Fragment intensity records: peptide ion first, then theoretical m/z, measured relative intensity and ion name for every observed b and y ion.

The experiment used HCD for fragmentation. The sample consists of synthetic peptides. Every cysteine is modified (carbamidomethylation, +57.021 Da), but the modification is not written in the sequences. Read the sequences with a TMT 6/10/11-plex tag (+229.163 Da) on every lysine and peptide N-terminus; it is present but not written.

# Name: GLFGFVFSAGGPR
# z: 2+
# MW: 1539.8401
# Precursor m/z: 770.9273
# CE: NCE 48
MZ,I,label
175.119,29,y1
272.172,15,y2
287.192,100,b1
329.193,8,y3
386.215,12,y4
400.276,52,b2
457.252,12,y5
544.284,9,y6
547.344,29,b3
604.366,61,b4
691.352,8,y7
751.434,57,b5
790.421,4,y8
850.502,18,b6
937.489,3,y9
994.510,7,y10
997.571,4,b7
1084.603,1,b8
1141.579,5,y11
END

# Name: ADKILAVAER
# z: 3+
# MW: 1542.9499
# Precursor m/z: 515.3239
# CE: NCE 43
MZ,I,label
175.119,100,y1
301.207,11,b1
304.162,4,y2
375.199,7,y3
387.250,26,b3^2
416.234,36,b2
443.792,35,b4^2
474.267,6,y4
500.334,43,b5^2
535.852,57,b6^2
545.304,13,y5
564.869,14,y8^2
585.387,15,b7^2
620.905,5,b8^2
622.382,3,y9^2
658.388,15,y6
685.426,8,b9^2
771.472,5,y7
773.492,1,b3
886.576,1,b4
END

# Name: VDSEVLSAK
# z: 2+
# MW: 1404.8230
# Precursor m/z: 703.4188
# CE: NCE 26
MZ,I,label
329.239,32,b1
376.276,31,y1
444.266,100,b2
447.313,26,y2
531.298,8,b3
534.345,51,y3
647.429,46,y4
660.340,45,b4
746.497,37,y5
759.409,38,b5
872.493,47,b6
875.540,7,y6
959.525,31,b7
962.572,89,y7
1030.562,22,b8
1077.599,37,y8
END

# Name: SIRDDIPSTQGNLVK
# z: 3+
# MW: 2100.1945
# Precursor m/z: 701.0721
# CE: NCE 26
MZ,I,label
376.276,1,y1
408.724,3,b5^2
475.344,1,y2
701.414,100,b4
END

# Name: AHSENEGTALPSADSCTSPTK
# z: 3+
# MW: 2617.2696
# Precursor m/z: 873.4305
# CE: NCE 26
MZ,I,label
287.692,3,y3^2
376.276,4,y1
449.217,3,b6^2
477.728,3,b7^2
505.263,1,y7^2
528.251,17,b8^2
563.770,100,b9^2
574.376,47,y3
598.295,1,y9^2
620.312,70,b10^2
661.408,20,y4
668.838,3,b11^2
690.337,96,y11^2
712.354,4,b12^2
746.879,11,y12^2
747.873,6,b13^2
762.456,19,y5
782.398,1,y13^2
805.386,8,b14^2
848.902,8,b15^2
861.432,4,y15^2
897.426,2,b6
922.487,7,y6
928.918,7,b16^2
979.442,7,b17^2
1009.519,12,y7
1022.958,14,b18^2
1055.495,4,b8
1122.008,1,b20^2
1124.546,11,y8
1126.533,15,b9
1195.583,4,y9
1239.617,54,b10
1282.615,4,y10
1379.667,68,y11
1492.751,3,y12
END

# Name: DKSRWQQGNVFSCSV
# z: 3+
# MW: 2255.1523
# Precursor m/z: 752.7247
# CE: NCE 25
MZ,I,label
118.086,4,y1
205.118,44,y2
345.197,5,b1
365.149,30,y3
452.181,21,y4
599.249,10,y5
630.367,8,b6^2
694.396,16,b7^2
779.928,24,b9^2
829.462,77,b10^2
902.997,100,b11^2
946.513,67,b12^2
1026.528,43,b13^2
1070.044,19,b14^2
END

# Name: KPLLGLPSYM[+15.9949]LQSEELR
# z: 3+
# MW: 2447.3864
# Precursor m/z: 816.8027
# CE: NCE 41
MZ,I,label
175.119,26,y1
288.203,27,y2
294.218,19,b1^2
342.744,9,b2^2
399.286,45,b3^2
417.246,10,y3
455.828,43,b4^2
484.339,100,b5^2
540.881,33,b6^2
546.288,5,y4
587.428,58,b1
589.407,2,b7^2
632.923,11,b8^2
633.320,13,y5
684.481,4,b2
714.455,3,b9^2
761.379,13,y6
787.973,1,b10^2
797.565,11,b3
874.463,17,y7
910.649,10,b4
931.490,1,y16^2
967.670,23,b5
1021.498,1,y8
1080.755,9,b6
1368.646,1,y11
END

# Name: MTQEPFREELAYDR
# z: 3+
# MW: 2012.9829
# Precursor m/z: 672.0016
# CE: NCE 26
MZ,I,label
175.119,60,y1
648.323,60,y10^2
719.360,40,b4
920.443,100,b13^2
END

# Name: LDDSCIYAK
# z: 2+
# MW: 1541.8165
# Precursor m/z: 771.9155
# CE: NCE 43
MZ,I,label
343.254,53,b1
376.276,91,y1
447.313,76,y2
458.281,100,b2
573.308,89,b3
610.376,52,y3
660.340,24,b4
723.460,10,y4
820.371,64,b5
883.491,16,y5
933.455,23,b6
970.523,13,y6
1085.550,13,y7
1096.518,21,b7
END

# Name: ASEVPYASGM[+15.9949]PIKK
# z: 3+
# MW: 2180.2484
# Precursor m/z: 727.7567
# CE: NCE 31
MZ,I,label
301.207,18,b1
367.270,4,y2^2
376.276,22,y1
388.239,7,b2
472.339,83,y4^2
517.282,47,b3
545.857,6,y5^2
574.367,6,y6^2
616.350,100,b4
617.883,16,y7^2
653.402,7,y8^2
713.403,5,b5
733.534,15,y2
783.460,51,y10^2
832.994,17,y11^2
846.618,4,y3
876.466,16,b6
897.515,5,y12^2
903.497,12,b13^2
941.031,11,y13^2
943.670,54,y4
947.504,12,b7
1034.536,10,b8
1091.557,14,b9
1234.759,6,y7
1238.592,14,b10
1565.913,6,y10
END

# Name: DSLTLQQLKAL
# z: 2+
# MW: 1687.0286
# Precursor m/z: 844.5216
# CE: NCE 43
MZ,I,label
345.197,97,b1
432.229,100,b2
545.313,75,b3
560.397,48,y3
572.369,18,y8^2
646.361,100,b4
673.481,26,y4
743.456,18,b9^2
759.445,48,b5
778.974,5,b10^2
801.540,20,y5
887.504,56,b6
929.598,13,y6
1015.562,36,b7
1042.682,6,y7
1128.646,13,b8
1143.730,6,y8
1343.846,4,y10
END